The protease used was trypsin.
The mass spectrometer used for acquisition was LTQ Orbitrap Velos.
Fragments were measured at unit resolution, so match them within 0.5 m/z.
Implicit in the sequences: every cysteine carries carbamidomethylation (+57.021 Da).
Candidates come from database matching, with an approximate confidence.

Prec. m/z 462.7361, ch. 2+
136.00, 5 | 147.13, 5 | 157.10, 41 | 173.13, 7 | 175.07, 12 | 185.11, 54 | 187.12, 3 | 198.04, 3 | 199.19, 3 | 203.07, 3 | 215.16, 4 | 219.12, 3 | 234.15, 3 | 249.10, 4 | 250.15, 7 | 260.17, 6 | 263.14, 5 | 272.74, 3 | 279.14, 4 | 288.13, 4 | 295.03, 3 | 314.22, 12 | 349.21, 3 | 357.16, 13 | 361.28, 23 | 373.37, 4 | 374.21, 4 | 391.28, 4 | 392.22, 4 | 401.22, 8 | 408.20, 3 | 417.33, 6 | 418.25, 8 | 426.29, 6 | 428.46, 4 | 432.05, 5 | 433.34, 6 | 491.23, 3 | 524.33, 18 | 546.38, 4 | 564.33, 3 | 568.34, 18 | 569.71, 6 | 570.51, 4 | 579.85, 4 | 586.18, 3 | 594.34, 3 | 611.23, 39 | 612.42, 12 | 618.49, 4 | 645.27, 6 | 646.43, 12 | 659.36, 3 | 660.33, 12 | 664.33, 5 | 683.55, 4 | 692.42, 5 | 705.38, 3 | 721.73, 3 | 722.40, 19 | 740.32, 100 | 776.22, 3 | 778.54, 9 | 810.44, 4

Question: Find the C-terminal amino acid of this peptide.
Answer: R, that is, arginine.

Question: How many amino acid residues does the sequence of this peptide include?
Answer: 7 residues long.

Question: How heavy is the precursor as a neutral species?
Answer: 923.458 Da, i.e. (m/z − 1.00728) × 2.

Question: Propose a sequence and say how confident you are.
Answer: ALESYWR
Confidence: confident

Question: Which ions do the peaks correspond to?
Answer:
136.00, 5 imm(Y) | 147.13, 5 unknown | 157.10, 41 a2 | 173.13, 7 unknown | 175.07, 12 y1 | 185.11, 54 b2 | 187.12, 3 unknown | 198.04, 3 unknown | 199.19, 3 unknown | 203.07, 3 unknown | 215.16, 4 unknown | 219.12, 3 unknown | 234.15, 3 unknown | 249.10, 4 unknown | 250.15, 7 unknown | 260.17, 6 unknown | 263.14, 5 unknown | 272.74, 3 unknown | 279.14, 4 unknown | 288.13, 4 unknown | 295.03, 3 unknown | 314.22, 12 b3 | 349.21, 3 unknown | 357.16, 13 unknown | 361.28, 23 y2 | 373.37, 4 unknown | 374.21, 4 unknown | 391.28, 4 unknown | 392.22, 4 unknown | 401.22, 8 b4 | 408.20, 3 unknown | 417.33, 6 unknown | 418.25, 8 unknown | 426.29, 6 unknown | 428.46, 4 unknown | 432.05, 5 unknown | 433.34, 6 unknown | 491.23, 3 unknown | 524.33, 18 y3 | 546.38, 4 unknown | 564.33, 3 b5 | 568.34, 18 unknown | 569.71, 6 unknown | 570.51, 4 unknown | 579.85, 4 unknown | 586.18, 3 unknown | 594.34, 3 unknown | 611.23, 39 y4 | 612.42, 12 y4 isotope | 618.49, 4 unknown | 645.27, 6 unknown | 646.43, 12 unknown | 659.36, 3 unknown | 660.33, 12 unknown | 664.33, 5 unknown | 683.55, 4 unknown | 692.42, 5 unknown | 705.38, 3 unknown | 721.73, 3 unknown | 722.40, 19 a6 or y5-H2O | 740.32, 100 y5 | 776.22, 3 unknown | 778.54, 9 unknown | 810.44, 4 unknown

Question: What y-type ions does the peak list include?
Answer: y1, y2, y3, y4 and y5.

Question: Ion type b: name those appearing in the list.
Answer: b2, b3, b4 and b5.